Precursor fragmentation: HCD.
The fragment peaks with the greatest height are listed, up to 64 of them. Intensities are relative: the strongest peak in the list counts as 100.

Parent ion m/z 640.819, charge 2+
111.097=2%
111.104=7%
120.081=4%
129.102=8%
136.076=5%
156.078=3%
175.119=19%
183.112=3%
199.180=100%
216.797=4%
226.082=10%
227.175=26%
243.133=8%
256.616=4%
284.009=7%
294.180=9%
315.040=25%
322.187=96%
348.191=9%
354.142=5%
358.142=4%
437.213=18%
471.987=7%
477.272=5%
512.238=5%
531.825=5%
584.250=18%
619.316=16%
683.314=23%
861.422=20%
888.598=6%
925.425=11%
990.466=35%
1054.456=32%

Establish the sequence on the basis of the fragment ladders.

Precursor at m/z 640.819 and 2+, hence neutral mass 1279.623 Da.

Starting from water plus a proton (19.018), the y series reads from the C-terminus:
y1 175.119: +156.101 = R
y2 322.187: +147.068 = F
y3 437.213: +115.026 = D
y4 584.250: +147.037 = M(+15.99)
y5 683.314: +99.064 = V
y7 925.425: +242.111 = tentatively E + L/I, or N + Q, order unknown
y8 1054.456: +129.031 = E
Subtracting the last y ion from MH+: 226.17 = perhaps L/I + L/I

So far the sequence reads [gap 226.17]E[gap 242.111]VM(ox)DFR, with masses in place of the unread parts.

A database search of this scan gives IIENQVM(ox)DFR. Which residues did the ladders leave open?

226.17 = II (calculated 226.168)
242.111 = NQ (calculated 242.102)
Its calculated mass is 1279.623 Da, and the precursor gives 1279.623.

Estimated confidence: very high, 99%
Identified fragments: imm. F = 120.081, y1 = 175.119, a2 = 199.180, b2 = 227.175, IE internal = 243.133, y2 = 322.187, y3 = 437.213, y4 = 584.250, y5-64 = 619.316, y5 = 683.314, y7-64 = 861.422, y7 = 925.425, y8-64 = 990.466, y8 = 1054.456